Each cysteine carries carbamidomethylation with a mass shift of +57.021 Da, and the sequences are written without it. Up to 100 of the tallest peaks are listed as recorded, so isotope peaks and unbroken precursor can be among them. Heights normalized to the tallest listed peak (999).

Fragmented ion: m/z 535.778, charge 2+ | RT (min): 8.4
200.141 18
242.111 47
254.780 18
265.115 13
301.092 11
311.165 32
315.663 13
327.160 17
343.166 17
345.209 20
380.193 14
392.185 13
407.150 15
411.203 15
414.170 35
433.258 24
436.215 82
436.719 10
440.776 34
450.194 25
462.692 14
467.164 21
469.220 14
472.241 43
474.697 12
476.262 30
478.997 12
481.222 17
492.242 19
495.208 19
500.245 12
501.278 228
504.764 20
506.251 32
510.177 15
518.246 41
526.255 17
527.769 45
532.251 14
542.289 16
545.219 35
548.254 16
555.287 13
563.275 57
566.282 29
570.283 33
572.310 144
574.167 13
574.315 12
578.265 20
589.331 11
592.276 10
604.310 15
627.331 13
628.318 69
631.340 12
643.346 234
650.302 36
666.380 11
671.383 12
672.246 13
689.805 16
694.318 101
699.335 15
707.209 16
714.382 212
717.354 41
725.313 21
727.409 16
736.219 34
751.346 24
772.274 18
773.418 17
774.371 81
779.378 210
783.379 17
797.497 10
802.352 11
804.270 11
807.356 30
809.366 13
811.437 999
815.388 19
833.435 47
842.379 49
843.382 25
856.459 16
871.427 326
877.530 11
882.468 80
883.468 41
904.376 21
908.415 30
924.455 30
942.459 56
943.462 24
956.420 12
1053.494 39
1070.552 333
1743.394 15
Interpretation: TSAPAAAPASAR (99%)
PTMs: none
Formula: C44H75N15O16
Monoisotopic mass: 1069.5516 Da
Intensity explained: 47%
Backbone bonds with an ion: 6 of 11
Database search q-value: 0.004
Source protein: Coatomer subunit delta (PDIGIT_LOCUS9472, A0A9W4UJB6)
Organism: Periconia digitata
Precursor neutral mass: 1069.541 Da
Residues whose order the peaks leave open: T1-S2, P8-R12
What each peak is: y9 (811.437) | precursor (1070.552) | y7 (643.346) | y5 (501.278) | y8 (714.382) | y6 (572.310) | y10 (882.468) | b3-H2O (242.111) | y10 iso1 (883.468) | b7 (570.283) | a7 (542.289) | y6-NH3 (555.287)

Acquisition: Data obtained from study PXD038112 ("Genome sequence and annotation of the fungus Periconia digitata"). The analysed material came from Periconia digitata. The sample: strain: Y3 (CNCM I-4278); material: mycelium. The peptides result from digestion with trypsin. Data were collected on timsTOF Pro.